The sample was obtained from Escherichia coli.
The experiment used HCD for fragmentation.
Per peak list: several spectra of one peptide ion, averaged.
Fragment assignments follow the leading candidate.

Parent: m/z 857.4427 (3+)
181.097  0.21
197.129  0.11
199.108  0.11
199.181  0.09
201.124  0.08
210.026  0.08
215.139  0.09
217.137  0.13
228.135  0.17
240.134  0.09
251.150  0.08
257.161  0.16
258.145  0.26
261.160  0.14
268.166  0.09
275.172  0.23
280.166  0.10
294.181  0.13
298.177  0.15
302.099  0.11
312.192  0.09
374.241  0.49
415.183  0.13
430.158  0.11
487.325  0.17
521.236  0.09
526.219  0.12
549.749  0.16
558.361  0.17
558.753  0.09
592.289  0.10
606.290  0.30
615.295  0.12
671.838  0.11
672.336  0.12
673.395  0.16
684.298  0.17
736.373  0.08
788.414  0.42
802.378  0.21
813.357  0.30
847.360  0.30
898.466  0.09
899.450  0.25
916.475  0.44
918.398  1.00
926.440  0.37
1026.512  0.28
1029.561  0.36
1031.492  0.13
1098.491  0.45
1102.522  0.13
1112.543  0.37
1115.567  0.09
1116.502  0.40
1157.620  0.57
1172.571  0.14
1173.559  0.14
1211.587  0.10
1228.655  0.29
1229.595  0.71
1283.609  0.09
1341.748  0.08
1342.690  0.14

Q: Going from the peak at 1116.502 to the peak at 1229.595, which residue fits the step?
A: The distance between the peaks is 113.093, which fits the residue mass of leucine or isoleucine (L/I), 113.084.

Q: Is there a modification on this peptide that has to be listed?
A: Yes - deamidation on N3.

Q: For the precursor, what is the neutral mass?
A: Neutral mass: 2569.306 Da; formula: (m/z − 1.00728) × 3.

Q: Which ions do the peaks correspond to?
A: 181.097 int. PT-18, 197.129 int. TL-18, 199.108 int. PT, 215.139 int. TL, 228.135 int. VQ, 257.161 y(2)-18, 258.145 y(2)-17, 275.172 y(2), 294.181 int. PTL-18, 302.099 int. DDA, 312.192 int. PTL, 374.241 y(3), 415.183 b(7)-18^2, 430.158 int. QDDA, 487.325 y(4), 521.236 b(5), 549.749 b(10)-18^2, 558.361 y(5), 558.753 b(10)^2, 606.290 b(11)-18^2, 615.295 b(11)^2, 671.838 b(12)^2, 672.336 b(12)^2 iso1, 673.395 y(6), 684.298 b(6), 788.414 y(7), 847.360 b(7), 898.466 y(8)-18, 899.450 y(8)-17, 916.475 y(8), 918.398 b(8), 1029.561 y(9), 1098.491 b(10)-18, 1116.502 b(10), 1157.620 y(11), 1211.587 b(11)-18, 1228.655 y(12), 1229.595 b(11), 1341.748 y(13)

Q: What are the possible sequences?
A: KGN[+0.9840]GYYYAPTLLAGALQDDAIVQK (very high)

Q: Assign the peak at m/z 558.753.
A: That peak, m/z 558.753, is b(10)^2: the first 10 residues (KGNGYYYAPT), charge 2+.